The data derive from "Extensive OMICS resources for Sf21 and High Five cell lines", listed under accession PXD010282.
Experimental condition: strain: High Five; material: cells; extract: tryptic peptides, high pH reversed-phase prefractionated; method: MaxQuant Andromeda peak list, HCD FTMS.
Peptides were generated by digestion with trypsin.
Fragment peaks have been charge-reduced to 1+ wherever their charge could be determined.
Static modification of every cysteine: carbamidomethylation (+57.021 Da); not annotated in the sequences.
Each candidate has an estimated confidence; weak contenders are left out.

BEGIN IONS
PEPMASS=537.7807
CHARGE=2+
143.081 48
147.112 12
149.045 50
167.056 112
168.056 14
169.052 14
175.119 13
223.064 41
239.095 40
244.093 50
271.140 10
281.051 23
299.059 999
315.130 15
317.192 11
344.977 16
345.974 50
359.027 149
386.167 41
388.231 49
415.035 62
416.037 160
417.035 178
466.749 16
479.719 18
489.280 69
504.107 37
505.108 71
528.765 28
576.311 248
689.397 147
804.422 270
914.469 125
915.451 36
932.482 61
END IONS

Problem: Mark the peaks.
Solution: [(175.12, "y1 +R"), (317.19, "y3 +AA"), (388.23, "y4 +A"), (489.28, "y5 +T"), (576.31, "y6 +S"), (689.40, "y7 +L"), (804.42, "y8 +D"), (932.48, "y9 +Q"), (466.75, "y9++"), (143.08, "b2 +AA"), (271.14, "b3 +Q"), (386.17, "b4 +D"), (914.47, "y9-H2O"), (915.45, "y9-NH3"), (315.13, "internal AQD")]

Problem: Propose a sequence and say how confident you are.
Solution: AAQDLSTAAAR
ID confidence: very strong, 99%
Other candidates: none in contention

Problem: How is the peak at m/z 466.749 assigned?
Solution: m/z 466.749 is due to y9++, that is, the last 9 residues (QDLSTAAAR), charge 2+.

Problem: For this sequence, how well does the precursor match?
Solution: m/z calculated: 537.7805. Resulting error: +0.3 ppm.